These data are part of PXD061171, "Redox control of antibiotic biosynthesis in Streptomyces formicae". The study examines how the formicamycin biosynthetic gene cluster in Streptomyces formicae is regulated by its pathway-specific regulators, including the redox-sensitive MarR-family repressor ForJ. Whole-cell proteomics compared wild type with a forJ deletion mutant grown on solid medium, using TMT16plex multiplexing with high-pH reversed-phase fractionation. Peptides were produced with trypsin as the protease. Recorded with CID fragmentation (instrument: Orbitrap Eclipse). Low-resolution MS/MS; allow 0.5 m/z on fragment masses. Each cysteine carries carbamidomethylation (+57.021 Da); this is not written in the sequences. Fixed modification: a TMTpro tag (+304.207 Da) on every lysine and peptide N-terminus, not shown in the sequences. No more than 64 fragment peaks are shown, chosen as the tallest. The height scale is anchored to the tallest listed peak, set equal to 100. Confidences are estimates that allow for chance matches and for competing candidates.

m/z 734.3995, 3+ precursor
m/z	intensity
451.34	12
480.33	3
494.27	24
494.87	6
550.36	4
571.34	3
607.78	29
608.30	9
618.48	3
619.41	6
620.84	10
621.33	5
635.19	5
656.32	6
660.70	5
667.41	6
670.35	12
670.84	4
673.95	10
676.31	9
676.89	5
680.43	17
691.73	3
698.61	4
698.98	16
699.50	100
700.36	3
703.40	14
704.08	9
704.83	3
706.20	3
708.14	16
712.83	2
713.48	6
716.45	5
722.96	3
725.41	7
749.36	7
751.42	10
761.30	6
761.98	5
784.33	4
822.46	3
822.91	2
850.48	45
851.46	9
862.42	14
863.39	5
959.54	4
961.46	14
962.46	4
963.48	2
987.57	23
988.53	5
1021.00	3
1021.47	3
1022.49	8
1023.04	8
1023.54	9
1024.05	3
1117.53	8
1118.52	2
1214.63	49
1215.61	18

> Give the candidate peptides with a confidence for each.
FLDAVHPGVVINCAGATR
Confidence: 0.99

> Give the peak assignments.
y12 (1214.63); b5 (850.48); y12^2 (607.78); b6^2 (494.27); b6 (987.57); y12 M+1 (1215.61); b3 (680.43); y8 (862.42); y9 (961.46); b10^2 (670.35); y13^3 (451.34); b9^2 (620.84); b4 (751.42); y13^2 (676.31); b5 M+1 (851.46); y11 (1117.53); y7 (749.36); y6 (635.19); y8 M+1 (863.39); b6 M+1 (988.53); y9 M+1 (962.46); b8^2 (571.34); y11 M+1 (1118.52)